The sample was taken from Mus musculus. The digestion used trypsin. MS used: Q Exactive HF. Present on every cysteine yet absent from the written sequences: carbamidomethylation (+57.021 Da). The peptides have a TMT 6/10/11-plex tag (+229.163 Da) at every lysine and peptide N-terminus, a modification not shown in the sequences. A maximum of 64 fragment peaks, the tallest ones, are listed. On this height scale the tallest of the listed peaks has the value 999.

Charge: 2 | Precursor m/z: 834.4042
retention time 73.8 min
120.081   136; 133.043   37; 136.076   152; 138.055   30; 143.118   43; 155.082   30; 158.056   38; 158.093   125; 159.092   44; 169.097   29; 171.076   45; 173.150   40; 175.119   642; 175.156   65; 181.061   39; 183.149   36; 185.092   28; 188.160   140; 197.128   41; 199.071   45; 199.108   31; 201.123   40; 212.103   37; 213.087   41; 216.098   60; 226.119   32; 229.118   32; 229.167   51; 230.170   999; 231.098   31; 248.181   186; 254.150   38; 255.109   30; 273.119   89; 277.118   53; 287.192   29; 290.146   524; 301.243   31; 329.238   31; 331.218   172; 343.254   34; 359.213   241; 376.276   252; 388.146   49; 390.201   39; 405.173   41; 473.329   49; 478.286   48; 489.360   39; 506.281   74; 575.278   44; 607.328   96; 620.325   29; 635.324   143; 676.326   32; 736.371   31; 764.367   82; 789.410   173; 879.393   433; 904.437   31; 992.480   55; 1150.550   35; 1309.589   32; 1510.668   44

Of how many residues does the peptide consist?
Its length is 12 residues.

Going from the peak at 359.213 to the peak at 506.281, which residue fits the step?
For a gap of 147.068, the match is phenylalanine (F), with residue mass 147.068.

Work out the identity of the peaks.
mz,ion
175.119,y_1 +R
290.146,y_2 +D
405.173,y_3 +D
575.278,y_5 +GI
676.326,y_6 +T
789.410,y_7 +L
904.437,y_8 +D
1309.589,y_11 +FEE
359.213,b_1 +E
506.281,b_2 +F
635.324,b_3 +E
764.367,b_4 +E
879.393,b_5 +D
992.480,b_6 +L
1150.550,b_8 +TG
158.093,y_1-NH3
273.119,y_2-NH3
388.146,y_3-NH3
331.218,a_1
478.286,a_2
607.328,a_3
736.371,a_4
201.123,internal DL-CO
229.118,internal DL
277.118,internal FE
120.081,imm F
230.170,tag ion

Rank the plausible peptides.
EFEEDLTGIDDR
Assignment confidence: confident

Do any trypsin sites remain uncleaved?
No site was missed.

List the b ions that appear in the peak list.
b1, b2, b3, b4, b5, b6 and b8.

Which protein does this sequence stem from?
Retinol-binding protein 1 (Rbp1, Q00915), residues 70 to 81.

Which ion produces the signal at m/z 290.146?
The ion y_2 accounts for m/z 290.146: the last 2 residues (DR), charge 1+.